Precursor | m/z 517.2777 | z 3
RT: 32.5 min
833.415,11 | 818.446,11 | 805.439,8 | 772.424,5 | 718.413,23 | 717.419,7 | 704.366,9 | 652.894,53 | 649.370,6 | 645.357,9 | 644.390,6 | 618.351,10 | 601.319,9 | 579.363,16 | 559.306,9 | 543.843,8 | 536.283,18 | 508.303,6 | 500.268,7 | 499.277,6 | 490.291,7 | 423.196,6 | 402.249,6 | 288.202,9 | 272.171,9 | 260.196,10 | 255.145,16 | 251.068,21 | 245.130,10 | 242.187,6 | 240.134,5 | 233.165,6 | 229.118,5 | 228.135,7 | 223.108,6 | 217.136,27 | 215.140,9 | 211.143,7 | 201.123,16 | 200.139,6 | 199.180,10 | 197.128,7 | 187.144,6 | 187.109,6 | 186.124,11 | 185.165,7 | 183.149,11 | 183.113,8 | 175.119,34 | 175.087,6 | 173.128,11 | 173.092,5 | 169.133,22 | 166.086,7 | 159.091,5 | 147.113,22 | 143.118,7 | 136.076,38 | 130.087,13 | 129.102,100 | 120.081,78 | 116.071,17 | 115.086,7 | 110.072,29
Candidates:
1. DGLHLPAEVQTEIK (firm, 99%)
Chemical formula: C68H112N18O23 | Calculated monoisotopic mass: 1548.8148 Da | Bonds covered: 8 of 13 | Residues whose order the peaks leave open: D1-H4, P6-A7, T11-E12
Ion assignments:
m/z 129.102: y1-H2O
m/z 110.072: imm H
m/z 147.113: y1
m/z 536.283: b5
m/z 130.087: y1-NH3
m/z 833.415: b8
m/z 618.351: y5
m/z 260.196: y2
m/z 704.366: b7
m/z 601.319: y5-NH3
m/z 717.419: y6
m/z 490.291: y4
m/z 423.196: b4
m/z 242.187: y2-H2O

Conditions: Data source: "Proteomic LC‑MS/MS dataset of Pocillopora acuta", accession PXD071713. Organism of origin: Pocillopora acuta. Cleavage enzyme: trypsin. For these measurements the instrument was Q Exactive HF and fragmentation was done by HCD.